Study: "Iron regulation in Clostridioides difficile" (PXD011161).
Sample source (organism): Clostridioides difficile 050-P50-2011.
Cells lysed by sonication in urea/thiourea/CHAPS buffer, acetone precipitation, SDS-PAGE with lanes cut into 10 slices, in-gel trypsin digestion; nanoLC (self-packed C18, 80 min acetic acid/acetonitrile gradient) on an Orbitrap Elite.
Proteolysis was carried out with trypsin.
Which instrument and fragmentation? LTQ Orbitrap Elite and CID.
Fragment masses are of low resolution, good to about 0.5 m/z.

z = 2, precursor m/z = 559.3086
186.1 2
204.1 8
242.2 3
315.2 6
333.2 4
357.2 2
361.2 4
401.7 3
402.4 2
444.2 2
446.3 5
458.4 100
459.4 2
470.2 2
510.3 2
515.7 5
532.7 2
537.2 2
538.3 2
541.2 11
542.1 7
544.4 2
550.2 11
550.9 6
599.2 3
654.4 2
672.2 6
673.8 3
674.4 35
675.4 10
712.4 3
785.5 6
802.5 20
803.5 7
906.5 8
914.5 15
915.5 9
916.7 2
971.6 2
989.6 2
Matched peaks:
* 204.1 = y2 +GK
* 333.2 = y3 +E
* 446.3 = y4 +I
* 674.4 = y6 +DI
* 802.5 = y7 +K
* 401.7 = y7^2
* 915.5 = y8 +I
* 458.4 = y8^2
* 444.2 = b4
* 672.2 = b6 +DI
* 914.5 = b8 +IE
* 971.6 = b9 +G
* 315.2 = y3-H2O
* 541.2 = b5-H2O
* 654.4 = b6-H2O
* 550.2 = prec-H2O^2
* 675.4 = y6 iso1
* 803.5 = y7 iso1
* 916.7 = y8 iso1
Top hit: SDIKDIIEGK (confidence 0.99)
Modifications: none
Molecular formula: C48H84N12O18
Theoretical neutral mass: 1116.6027 Da
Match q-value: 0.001
Measured neutral mass: 1116.603 Da